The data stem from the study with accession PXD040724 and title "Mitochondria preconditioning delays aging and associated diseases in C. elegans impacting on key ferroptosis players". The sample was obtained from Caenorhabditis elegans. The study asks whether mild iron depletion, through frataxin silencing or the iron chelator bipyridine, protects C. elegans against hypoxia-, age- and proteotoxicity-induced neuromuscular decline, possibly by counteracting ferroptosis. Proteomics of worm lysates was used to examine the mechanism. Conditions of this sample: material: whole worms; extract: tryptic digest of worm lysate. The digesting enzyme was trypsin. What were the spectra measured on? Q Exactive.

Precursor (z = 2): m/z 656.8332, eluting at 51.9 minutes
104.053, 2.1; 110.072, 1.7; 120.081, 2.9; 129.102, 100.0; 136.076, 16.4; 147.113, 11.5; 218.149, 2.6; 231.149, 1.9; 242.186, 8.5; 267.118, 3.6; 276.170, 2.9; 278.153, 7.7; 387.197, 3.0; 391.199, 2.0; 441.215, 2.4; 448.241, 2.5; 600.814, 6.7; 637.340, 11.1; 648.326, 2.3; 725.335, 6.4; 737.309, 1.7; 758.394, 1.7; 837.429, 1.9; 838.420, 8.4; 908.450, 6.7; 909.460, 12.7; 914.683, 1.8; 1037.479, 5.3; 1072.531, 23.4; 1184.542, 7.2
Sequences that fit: {"KFEAAEPVYMK": 0.99}
Modified residues: none
Molecular formula: C61H93N13O17S
Backbone bonds with an ion: 8 of 10
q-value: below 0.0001
Species: Caenorhabditis elegans
What each peak is: {"y1": 147.113, "y2": 278.153, "y3": 441.215, "y5": 637.340, "y7": 837.429, "y8": 908.450, "y9": 1037.479, "b2": 276.170, "b7 2+": 387.197, "y1-H2O": 129.102, "p-NH3 2+": 648.326, "M immonium": 104.053, "F immonium": 120.081, "Y immonium": 136.076}